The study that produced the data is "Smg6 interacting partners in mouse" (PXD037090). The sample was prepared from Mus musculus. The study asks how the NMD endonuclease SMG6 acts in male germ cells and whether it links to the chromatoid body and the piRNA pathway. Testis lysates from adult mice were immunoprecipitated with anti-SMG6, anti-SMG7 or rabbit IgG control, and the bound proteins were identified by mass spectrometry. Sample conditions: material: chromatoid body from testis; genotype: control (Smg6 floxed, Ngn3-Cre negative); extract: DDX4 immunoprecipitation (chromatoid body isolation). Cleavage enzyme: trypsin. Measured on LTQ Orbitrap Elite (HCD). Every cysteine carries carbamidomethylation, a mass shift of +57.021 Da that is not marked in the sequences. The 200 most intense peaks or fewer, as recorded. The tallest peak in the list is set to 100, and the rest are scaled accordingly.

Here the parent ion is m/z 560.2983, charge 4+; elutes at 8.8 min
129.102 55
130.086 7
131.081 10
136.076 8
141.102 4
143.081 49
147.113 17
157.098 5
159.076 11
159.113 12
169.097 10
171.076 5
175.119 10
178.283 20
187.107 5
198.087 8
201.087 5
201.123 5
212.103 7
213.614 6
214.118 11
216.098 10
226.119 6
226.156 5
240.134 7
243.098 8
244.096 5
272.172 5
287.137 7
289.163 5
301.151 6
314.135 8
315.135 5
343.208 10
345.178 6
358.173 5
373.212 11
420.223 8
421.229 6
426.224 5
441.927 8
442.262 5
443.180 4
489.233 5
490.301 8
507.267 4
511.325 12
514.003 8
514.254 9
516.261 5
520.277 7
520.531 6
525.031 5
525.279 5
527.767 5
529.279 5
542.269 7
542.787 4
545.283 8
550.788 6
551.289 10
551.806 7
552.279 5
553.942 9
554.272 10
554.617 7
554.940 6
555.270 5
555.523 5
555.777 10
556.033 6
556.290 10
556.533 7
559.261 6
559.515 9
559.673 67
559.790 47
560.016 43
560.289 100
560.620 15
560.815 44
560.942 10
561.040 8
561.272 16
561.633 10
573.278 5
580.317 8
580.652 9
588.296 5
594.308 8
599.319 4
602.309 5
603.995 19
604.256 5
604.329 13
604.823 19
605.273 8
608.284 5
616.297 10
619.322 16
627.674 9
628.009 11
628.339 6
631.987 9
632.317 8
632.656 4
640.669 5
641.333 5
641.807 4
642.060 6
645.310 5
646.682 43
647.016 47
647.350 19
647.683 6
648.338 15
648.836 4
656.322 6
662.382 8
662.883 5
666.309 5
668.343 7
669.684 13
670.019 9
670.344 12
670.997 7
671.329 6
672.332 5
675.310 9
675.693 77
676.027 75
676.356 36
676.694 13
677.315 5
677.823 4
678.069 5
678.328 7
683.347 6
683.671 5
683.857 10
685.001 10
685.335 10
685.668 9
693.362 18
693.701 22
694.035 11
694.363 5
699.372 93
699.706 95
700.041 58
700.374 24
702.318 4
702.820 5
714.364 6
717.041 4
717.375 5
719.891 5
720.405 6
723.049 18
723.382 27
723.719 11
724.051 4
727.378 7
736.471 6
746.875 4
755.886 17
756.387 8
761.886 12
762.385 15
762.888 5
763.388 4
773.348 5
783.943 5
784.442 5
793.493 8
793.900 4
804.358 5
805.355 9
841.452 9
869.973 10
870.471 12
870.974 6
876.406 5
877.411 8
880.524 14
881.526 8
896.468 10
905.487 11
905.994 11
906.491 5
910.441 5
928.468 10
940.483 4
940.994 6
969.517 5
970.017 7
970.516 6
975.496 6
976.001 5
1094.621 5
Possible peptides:
1. AAASGAAGDKDTKDVSGPKPGPLK, probability 0.99
Mods: none; Chemical formula: C95H160N28O34; Mass error: -0.5 ppm; Explained intensity: 47%; Bonds covered: 17 of 23; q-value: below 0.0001; From protein: Cytoskeleton-associated protein 5 (Ckap5, A2AGT5); Taxon: Mus musculus; Order not fixed by the main ion series: K10-D11, T12-K13, P18-K19, P20-L23
Annotation: y1 +K at 147.113, y5 at 511.325, y7 +PK at 736.471, y8 +G at 793.493, y9 +S at 880.524, y10(2+) +V at 490.301, y11 +D at 1094.621, y13(2+) +TK at 662.382, y13(3+) at 441.927, y15(2+) +KD at 783.943, y16(2+) +D at 841.452, y17(2+) +G at 869.973, y17(3+) at 580.317, y18(2+) +A at 905.487, y18(3+) at 603.995, y19(3+) +A at 627.674, y20(2+) +G at 969.517, y20(3+) at 646.682, y21(3+) +S at 675.693, y22(3+) +A at 699.372, y23(3+) +A at 723.049, b2 +AA at 143.081, b3 +A at 214.118, b4 +S at 301.151, b5 +G at 358.173, y1-H2O at 129.102, y1-NH3 at 130.086, int AS-CO at 131.081, int AS at 159.076, int VS-CO at 159.113, int VS-H2O at 169.097, int VS at 187.107, int ASG-H2O at 198.087, int ASG at 216.098, int PK at 226.156, int AASG at 287.137, int KDT at 345.178, y13(3+) 13C at 442.262, y17(3+) 13C at 580.652, y18(3+) 13C at 604.329, y19(3+) 13C at 628.009, y19(3+) 13C2 at 628.339, y20(3+) 13C at 647.016, y20(3+) 13C2 at 647.350, y20(3+) 13C3 at 647.683, y13(2+) 13C at 662.883, y21(3+) 13C at 676.027, y21(3+) 13C2 at 676.356, y21(3+) 13C3 at 676.694, y22(3+) 13C at 699.706, y22(3+) 13C2 at 700.041, y22(3+) 13C3 at 700.374, y23(3+) 13C at 723.382, y23(3+) 13C2 at 723.719, y23(3+) 13C3 at 724.051, y15(2+) 13C at 784.442, y17(2+) 13C at 870.471, y17(2+) 13C2 at 870.974, y9 13C at 881.526, y18(2+) 13C at 905.994, y18(2+) 13C2 at 906.491, y20(2+) 13C at 970.017, y20(2+) 13C2 at 970.516